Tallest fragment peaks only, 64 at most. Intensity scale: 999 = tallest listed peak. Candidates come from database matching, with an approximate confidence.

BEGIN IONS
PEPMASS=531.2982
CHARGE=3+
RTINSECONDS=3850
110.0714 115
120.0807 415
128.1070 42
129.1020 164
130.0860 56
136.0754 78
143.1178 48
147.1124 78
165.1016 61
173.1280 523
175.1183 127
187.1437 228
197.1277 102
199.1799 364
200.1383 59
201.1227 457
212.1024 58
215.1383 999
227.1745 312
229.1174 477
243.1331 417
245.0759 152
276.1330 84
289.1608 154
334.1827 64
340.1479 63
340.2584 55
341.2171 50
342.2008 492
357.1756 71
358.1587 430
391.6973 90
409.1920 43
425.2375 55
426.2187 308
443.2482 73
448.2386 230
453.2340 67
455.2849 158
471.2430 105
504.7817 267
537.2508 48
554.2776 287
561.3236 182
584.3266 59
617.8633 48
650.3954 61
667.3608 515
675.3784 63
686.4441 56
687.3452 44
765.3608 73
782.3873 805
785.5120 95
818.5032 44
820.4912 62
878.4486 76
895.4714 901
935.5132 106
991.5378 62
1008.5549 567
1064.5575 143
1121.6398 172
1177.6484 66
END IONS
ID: LEN[Deamidated]LLLLDLQHNR
Confidence in the match: almost certain
PTMs: deamidation on N3 | Elemental formula: C70H118N20O22 | Error: -0.1 ppm | Intensity explained: 78% | Cleavages seen: 11 of 12 | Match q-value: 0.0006 | Observed mass: 1590.873 Da | Order taken from the database: L1-E2
Interpreted peaks: 110.07 = immonium H, 175.12 = y1, 199.18 = internal-LL-CO, 201.12 = internal-N[Deamidated]L-CO, 215.14 = a2, 227.17 = internal-LL, 229.12 = internal-N[Deamidated]L, 243.13 = b2, 245.08 = internal-EN[Deamidated], 289.16 = y2, 334.18 = y5^2, 340.15 = b3-H2O, 340.26 = internal-LLL, 342.20 = internal-N[Deamidated]LL, 357.18 = internal-DLQ, 358.16 = b3, 391.70 = y6^2, 409.19 = y3-NH3, 426.22 = y3, 443.25 = a4, 448.24 = y7^2, 453.23 = b4-H2O, 455.28 = internal-N[Deamidated]LLL, 471.24 = b4, 504.78 = y8^2, 537.25 = y4-NH3, 554.28 = y4, 561.32 = y9^2, 584.33 = b5, 617.86 = y10^2, 667.36 = y5, 675.38 = y11^2, 765.36 = y6-NH3, 782.39 = y6, 878.45 = y7-NH3, 895.47 = y7, 1008.55 = y8, 1121.64 = y9

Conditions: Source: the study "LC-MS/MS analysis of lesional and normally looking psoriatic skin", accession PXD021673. The sample was taken from Homo sapiens. Sample details: material: healthy skin; clinical group: healthy volunteer. Peptides were generated by digestion with trypsin. Tandem mass spectra were obtained on Q Exactive by means of HCD fragmentation.